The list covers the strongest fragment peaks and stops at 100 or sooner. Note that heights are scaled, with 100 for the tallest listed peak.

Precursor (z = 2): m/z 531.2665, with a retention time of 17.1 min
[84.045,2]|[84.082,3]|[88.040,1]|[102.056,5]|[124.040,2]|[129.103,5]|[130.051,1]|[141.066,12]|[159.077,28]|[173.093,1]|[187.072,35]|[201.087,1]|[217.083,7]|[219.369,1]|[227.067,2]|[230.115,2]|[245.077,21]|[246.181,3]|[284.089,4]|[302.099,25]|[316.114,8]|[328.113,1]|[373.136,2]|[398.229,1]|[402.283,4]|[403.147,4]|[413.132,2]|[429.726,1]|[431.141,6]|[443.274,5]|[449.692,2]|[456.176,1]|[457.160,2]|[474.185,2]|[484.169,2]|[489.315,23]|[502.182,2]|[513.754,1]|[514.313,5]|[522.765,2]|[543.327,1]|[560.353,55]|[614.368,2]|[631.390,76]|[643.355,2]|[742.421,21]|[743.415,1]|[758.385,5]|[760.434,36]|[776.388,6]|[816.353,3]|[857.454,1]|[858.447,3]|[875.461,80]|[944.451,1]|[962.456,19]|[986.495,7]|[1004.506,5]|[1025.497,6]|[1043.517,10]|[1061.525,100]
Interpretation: GEDEAASRKV (prob. 0.99)
Modified residues: none | Molecular formula: C42H72N14O18 | Calculated monoisotopic mass: 1060.5149 Da | Error: +3.3 ppm | Bond coverage: 9 of 9 | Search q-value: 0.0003 | From protein: Muscular LMNA-interacting protein (MLIP, Q5VWP3) | Protein's organism: Homo sapiens | Precursor neutral mass: 1060.518 Da
Fragment assignments: 84.045 = imm(E-H2O) | 84.082 = imm(K-NH3) | 88.040 = imm(D) | 102.056 = imm(E) | 159.077 = a2 | 173.093 = internal EA-CO | 187.072 = b2 | 201.087 = internal EA | 217.083 = internal ED-CO | 227.067 = internal ED-H2O | 230.115 = internal AAS | 245.077 = internal ED | 246.181 = y2 | 284.089 = b3-H2O | 302.099 = b3 | 316.114 = internal DEA | 402.283 = y3 | 403.147 = a4 | 413.132 = b4-H2O | 429.726 = y8-NH3(2+) | 431.141 = b4 | 443.274 = internal ASRK | 474.185 = a5 | 484.169 = b5-H2O | 489.315 = y4 | 502.182 = b5 | 543.327 = y5-NH3 | 560.353 = y5 | 614.368 = y6-NH3 | 631.390 = y6 | 742.421 = y7-H2O | 743.415 = y7-NH3 | 760.434 = y7 | 816.353 = b8 | 857.454 = y8-H2O | 858.447 = y8-NH3 | 875.461 = y8 | 944.451 = b9 | 986.495 = y9-H2O | 1004.506 = y9 | 1061.525 = precursor

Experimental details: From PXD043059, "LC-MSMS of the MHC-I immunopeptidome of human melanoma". The material is from Homo sapiens. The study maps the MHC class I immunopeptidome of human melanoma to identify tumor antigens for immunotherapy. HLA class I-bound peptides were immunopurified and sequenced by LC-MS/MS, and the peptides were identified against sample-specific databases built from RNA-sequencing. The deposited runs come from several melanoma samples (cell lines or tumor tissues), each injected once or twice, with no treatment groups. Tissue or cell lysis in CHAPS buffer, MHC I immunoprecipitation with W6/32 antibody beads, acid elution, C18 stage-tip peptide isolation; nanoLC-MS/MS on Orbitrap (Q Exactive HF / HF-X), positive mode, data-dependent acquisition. Sample details: extract: MHC class I immunoprecipitated peptides. Enzyme: none (no digestion step).